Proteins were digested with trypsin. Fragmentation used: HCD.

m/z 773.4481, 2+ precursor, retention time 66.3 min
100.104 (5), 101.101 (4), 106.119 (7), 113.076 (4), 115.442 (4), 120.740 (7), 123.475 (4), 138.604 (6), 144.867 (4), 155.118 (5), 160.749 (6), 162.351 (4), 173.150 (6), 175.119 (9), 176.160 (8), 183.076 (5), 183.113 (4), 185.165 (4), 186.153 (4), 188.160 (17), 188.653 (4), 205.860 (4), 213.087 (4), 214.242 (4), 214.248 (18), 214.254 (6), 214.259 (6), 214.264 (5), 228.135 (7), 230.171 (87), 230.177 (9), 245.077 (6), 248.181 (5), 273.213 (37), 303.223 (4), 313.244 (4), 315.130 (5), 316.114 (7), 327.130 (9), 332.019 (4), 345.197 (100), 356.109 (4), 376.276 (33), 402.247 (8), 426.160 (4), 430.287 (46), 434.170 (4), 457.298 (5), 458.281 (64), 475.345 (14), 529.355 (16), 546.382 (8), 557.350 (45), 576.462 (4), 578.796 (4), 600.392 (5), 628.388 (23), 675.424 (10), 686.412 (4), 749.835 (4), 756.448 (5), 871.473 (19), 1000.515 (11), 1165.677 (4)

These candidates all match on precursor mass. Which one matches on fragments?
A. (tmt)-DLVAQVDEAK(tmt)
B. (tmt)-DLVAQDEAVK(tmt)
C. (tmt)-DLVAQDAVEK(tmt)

Option B: (tmt)-DLVAQDEAVK(tmt). Matched fragment ions of the b and y series: 6 for A, 11 for B and 8 for C.

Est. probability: 99%
Labelled peaks: y_1 +K(tmt) (376.276); y_2 +V (475.345); y_3 +A (546.382); y_4 +E (675.424); b_1 +(tmt)-D (345.197); b_2 +L (458.281); b_3 +V (557.350); b_4 +A (628.388); b_5 +Q (756.448); b_6 +D (871.473); b_7 +E (1000.515); a_2 (430.287); a_3 (529.355); a_4 (600.392); internal-DE (245.077); internal-AQD (315.130); internal-DEA (316.114); cleaved tag (230.171)